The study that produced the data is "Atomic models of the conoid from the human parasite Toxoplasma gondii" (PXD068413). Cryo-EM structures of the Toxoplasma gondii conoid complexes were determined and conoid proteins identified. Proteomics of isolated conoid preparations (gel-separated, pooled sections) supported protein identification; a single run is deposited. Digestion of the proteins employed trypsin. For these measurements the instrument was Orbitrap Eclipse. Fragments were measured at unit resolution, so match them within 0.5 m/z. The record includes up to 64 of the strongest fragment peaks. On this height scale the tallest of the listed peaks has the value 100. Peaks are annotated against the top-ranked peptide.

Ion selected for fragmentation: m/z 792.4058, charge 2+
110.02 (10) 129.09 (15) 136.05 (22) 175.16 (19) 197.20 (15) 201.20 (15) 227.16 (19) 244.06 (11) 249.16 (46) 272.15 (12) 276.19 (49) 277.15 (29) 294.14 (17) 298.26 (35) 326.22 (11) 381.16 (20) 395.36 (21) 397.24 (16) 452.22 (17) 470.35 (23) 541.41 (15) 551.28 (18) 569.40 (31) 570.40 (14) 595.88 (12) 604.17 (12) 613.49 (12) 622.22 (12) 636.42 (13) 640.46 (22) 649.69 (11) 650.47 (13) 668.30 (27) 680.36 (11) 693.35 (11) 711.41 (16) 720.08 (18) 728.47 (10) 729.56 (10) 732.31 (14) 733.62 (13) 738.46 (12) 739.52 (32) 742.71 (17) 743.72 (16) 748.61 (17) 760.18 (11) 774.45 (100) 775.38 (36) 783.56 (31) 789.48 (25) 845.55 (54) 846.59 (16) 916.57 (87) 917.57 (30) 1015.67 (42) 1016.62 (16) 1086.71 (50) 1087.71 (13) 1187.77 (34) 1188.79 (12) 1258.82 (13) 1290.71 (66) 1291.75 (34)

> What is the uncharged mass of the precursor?
1582.797 Da, where the mass equals 2 times (m/z − 1.00728).

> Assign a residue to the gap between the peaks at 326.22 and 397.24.
With a residue mass of 71.04, alanine (A) matches the gap of 71.02.

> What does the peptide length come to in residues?
Its length is 17 residues.

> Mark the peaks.
- 175.16: y1
- 197.20: b2
- 276.19: y2
- 298.26: a3
- 326.22: b3
- 397.24: b4
- 470.35: a5
- 541.41: a6
- 569.40: b6
- 570.40: b6 13C
- 640.46: a7
- 650.47: b7-H2O
- 739.52: b8
- 774.45: y8
- 775.38: y8 13C
- 783.56: precursor-H2O^2
- 845.55: y9
- 846.59: y9 13C
- 916.57: y10
- 917.57: y10 13C
- 1015.67: y11
- 1016.62: y11 13C
- 1086.71: y12
- 1087.71: y12 13C
- 1187.77: y13
- 1188.79: y13 13C
- 1258.82: y14
- 1290.71: b15-H2O
- 1291.75: b15-H2O 13C

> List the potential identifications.
VPEATAVAAPSAGADTR (confident)

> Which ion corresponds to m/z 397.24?
m/z 397.24 corresponds to b4, i.e. the first 4 residues (VPEA), charge 1+.

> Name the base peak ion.
m/z 774.45 is labelled y8, which refers to the last 8 residues (PSAGADTR), charge 1+.

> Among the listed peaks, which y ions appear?
y1, y2, y8, y9, y10, y11, y12, y13 and y14.